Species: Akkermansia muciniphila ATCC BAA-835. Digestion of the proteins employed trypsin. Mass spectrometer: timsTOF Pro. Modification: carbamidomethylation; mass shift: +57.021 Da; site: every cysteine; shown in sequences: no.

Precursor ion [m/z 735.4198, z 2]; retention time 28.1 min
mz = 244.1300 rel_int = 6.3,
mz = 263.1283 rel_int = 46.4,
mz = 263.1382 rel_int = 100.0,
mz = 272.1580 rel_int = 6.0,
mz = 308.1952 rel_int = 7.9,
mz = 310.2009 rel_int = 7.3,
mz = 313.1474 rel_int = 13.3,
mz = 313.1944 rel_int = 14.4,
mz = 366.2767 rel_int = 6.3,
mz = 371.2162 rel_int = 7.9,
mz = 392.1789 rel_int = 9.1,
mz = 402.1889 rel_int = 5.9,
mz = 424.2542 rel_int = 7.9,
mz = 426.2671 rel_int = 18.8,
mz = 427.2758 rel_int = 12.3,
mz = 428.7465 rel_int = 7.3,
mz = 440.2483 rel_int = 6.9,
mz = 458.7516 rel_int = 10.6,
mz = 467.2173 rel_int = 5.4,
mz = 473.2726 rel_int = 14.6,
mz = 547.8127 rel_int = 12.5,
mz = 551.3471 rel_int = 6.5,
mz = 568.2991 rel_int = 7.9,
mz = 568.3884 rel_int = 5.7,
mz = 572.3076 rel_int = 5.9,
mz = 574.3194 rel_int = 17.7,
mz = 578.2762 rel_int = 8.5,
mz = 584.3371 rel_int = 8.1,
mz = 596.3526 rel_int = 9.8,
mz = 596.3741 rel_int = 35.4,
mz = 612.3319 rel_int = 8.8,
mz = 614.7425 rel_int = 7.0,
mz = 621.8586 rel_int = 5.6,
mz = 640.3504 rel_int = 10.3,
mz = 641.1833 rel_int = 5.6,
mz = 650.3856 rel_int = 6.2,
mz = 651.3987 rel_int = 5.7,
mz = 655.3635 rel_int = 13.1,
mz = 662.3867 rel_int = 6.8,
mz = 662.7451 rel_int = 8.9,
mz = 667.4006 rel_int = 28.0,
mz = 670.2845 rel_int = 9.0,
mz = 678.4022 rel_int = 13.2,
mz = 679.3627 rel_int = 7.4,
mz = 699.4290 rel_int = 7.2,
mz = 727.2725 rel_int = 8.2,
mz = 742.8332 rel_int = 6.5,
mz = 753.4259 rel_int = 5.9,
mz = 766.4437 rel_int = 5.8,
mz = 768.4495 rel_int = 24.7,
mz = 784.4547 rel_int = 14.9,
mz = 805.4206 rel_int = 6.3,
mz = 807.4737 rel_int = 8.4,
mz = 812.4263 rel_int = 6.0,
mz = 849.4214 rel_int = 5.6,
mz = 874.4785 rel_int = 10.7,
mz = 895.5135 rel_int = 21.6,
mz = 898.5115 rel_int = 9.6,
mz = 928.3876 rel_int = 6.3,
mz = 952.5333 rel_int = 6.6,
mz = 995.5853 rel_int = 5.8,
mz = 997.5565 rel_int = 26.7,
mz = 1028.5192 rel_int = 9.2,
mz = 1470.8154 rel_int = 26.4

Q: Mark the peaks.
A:
* 263.1382 = y2
* 308.1952 = int. PLP
* 426.2671 = b4
* 473.2726 = y4
* 574.3194 = y5
* 596.3741 = b6
* 650.3856 = b7-NH3
* 667.4006 = b7
* 768.4495 = b8
* 807.4737 = b9-H2O
* 874.4785 = y9
* 997.5565 = b11

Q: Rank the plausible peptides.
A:
#1 NVVLGLATGATPLPF (confidence 99%)

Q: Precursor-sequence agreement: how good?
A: Error -2.7 ppm vs. calculated m/z 735.4218.

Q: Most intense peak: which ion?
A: m/z 263.1382 represents y2, namely the last 2 residues (PF), charge 1+.